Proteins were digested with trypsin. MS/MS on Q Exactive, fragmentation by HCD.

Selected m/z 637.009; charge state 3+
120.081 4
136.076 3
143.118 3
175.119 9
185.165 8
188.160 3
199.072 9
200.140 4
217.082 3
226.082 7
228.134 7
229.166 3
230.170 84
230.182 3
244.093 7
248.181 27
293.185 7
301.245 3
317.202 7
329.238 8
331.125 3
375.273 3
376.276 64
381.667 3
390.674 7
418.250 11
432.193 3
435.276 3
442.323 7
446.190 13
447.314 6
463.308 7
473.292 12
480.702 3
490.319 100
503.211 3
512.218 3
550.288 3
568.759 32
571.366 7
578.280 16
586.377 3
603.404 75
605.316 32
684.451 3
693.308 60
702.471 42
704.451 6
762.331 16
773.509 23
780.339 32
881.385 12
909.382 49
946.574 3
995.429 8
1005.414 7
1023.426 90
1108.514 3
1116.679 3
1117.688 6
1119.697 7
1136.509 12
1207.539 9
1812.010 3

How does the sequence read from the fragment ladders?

Neutral precursor mass: 1908.005 Da, from m/z 637.009 at charge 3+.

Take water plus a proton (19.018) as the start and read the y series from the C-terminus:
y1 376.276: +357.258 = K(+229.16)
y2 490.319: +114.043 = N
y3 603.404: +113.085 = L/I
y4 702.471: +99.067 = V
y5 773.509: +71.038 = A
Intact peptide (MH+) less the final y ion: 1135.50 = a stretch of undetermined residues

The b ladder begins at 1.007 (a proton) and is read from the N-terminus:
b1 317.202: +316.195 = S with the terminal +229.16
b2 418.250: +101.048 = T
b3 578.280: +160.030 = C(+57.02)
b4 693.308: +115.028 = D
b5 780.339: +87.031 = S
b6 909.382: +129.043 = E
b7 1023.426: +114.044 = N
b8 1136.509: +113.083 = L/I
b9 1207.539: +71.030 = A

The peptide that matches is (+229.16)-STC(+57.02)DSENLAVINK(+229.16), with a calculated mass of 1908.003 Da. The steps do not tell L from I, so the letters chosen there are not shown by the ladders.

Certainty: firm
Labelled peaks:
int(SE-H2O) 199.07
int(NL-CO) 200.14
int(SE) 217.08
int(EN-H2O) 226.08
int(NL) 228.13
whole tag 230.17
int(EN) 244.09
b1 317.20
int(SEN) 331.13
y1 376.28
b2 418.25
y2-NH3 473.29
y2 490.32
a3 550.29
b3 578.28
y3-NH3 586.38
y3 603.40
b4 693.31
y4 702.47
b5-H2O 762.33
y5 773.51
b5 780.34
a6 881.39
b6 909.38
a7 995.43
b7-H2O 1005.41
b7 1023.43
a8 1108.51
b8 1136.51
b9 1207.54